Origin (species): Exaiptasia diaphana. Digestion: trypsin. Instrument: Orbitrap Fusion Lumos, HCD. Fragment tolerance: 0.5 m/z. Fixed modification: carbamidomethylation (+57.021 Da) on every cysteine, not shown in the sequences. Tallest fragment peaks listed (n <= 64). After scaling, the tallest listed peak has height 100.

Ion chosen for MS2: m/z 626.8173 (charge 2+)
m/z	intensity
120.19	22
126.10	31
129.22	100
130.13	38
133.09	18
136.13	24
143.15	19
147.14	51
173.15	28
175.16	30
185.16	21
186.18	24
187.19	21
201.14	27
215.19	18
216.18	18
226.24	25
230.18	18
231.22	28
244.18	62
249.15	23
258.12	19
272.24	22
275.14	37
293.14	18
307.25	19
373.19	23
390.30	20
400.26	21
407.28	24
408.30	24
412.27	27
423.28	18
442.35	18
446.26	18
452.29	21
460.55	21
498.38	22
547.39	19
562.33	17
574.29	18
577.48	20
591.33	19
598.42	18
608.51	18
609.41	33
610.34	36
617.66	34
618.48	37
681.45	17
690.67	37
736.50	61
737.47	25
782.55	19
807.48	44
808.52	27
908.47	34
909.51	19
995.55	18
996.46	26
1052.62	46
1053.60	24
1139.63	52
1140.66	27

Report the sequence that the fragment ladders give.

The 2+ precursor at m/z 626.8173 corresponds to a neutral mass of 1251.620 Da.

y series (read from the C-terminus; start 19.018, water plus a proton):
y1 175.16: +156.14 = R
y3 423.28: +248.12 = possibly F + T, or M(+15.99) + T (order not shown)
y ion 736.50: +313.22 = a gap, not read here
y ion 807.48: +70.98 = A
y ion 908.47: +100.99 = T
y ion 995.55: +87.08 = S
y ion 1052.62: +57.07 = G
y ion 1139.63: +87.01 = S
From the last y ion to the whole peptide (MH+): 113.00 = L/I

Series: b; read from: N-terminus; start: a proton (1.007):
b2 201.14: +200.13 = possibly A + E, or L/I + S, or T + V (order not shown)
b3 258.12: +56.98 = G
b5 446.26: +188.14 = possibly G + M, or S + T (order not shown)
b ion 574.29: +128.03 = possibly K/Q, or A + G (order not shown)

From b 574.29, y 736.50 and the neutral mass: 57.16 = G
From b 574.29, y 423.28 and the neutral mass: 256.06 = a gap consistent with K/Q + K/Q

That gives LSGSTAG[gap 256.06][gap 248.12]R; these steps do not settle the rest. L stands for leucine or isoleucine, which have the same mass.

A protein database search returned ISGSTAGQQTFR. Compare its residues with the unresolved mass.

QQ weighs 256.117, for the gap of 256.06.
TF weighs 248.116, for the gap of 248.12.
Calculated mass 1251.621 Da; observed 1251.620 Da.

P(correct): 0.99
Peak identities:
Imm-F 120.19
a2 173.15
y1 175.16
b2 201.14
a3 230.18
b3 258.12
y3 423.28
b5 446.26
y9++ 498.38
b7 574.29
parent-H2O++ 617.66
y6 736.50
y6 isotope 737.47
y7 807.48
y7 isotope 808.52
y8 908.47
y8 isotope 909.51
y9 995.55
y10 1052.62
y10 isotope 1053.60
y11 1139.63
y11 isotope 1140.66